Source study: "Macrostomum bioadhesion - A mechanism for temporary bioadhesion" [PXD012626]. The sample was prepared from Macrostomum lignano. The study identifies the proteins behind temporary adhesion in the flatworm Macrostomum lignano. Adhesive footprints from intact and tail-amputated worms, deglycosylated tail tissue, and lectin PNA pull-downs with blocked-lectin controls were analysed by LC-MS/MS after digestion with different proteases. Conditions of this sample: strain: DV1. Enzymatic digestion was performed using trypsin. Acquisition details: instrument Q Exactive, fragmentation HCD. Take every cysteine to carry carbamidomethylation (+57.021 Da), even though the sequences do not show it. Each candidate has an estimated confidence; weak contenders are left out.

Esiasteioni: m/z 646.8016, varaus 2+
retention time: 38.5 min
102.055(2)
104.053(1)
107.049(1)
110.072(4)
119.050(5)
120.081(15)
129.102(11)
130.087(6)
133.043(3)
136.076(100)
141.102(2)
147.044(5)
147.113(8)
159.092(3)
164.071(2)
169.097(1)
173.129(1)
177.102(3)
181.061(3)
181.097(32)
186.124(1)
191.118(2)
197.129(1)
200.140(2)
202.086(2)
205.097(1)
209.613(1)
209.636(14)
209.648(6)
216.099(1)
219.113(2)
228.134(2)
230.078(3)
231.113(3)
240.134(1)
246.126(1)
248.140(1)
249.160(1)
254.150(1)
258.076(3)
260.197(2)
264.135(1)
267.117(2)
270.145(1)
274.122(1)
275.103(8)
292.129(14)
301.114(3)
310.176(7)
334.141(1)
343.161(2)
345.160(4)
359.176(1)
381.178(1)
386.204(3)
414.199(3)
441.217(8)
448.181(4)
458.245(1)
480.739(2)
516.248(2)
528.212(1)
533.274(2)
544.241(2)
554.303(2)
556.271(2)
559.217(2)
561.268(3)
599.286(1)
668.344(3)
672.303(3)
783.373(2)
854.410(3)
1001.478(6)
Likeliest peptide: YQFADNIMYK [99%]
Mods: none
Calculated mass: 1291.5907 Da
Bond coverage: 8 of 9
Measured neutral mass: 1291.589 Da
Ion assignments: M immonium 104.05, F immonium 120.08, y1-H2O 129.10, y1-NH3 130.09, Y immonium 136.08, y1 147.11, int. FA-CO 191.12, int. NI-CO 200.14, int. FA 219.11, int. NI 228.13, int. DN 230.08, a2 264.14, b2-H2O 274.12, b2-NH3 275.10, b2 292.13, int. ADN 301.11, y2 310.18, int. FAD 334.14, int. DNI 343.16, int. NIM 359.18, int. ADNI 414.20, y3 441.22, int. FADN 448.18, y4 554.30, y9-H2O 2+ 556.27, y5 668.34, y6 783.37, y7 854.41, y8 1001.48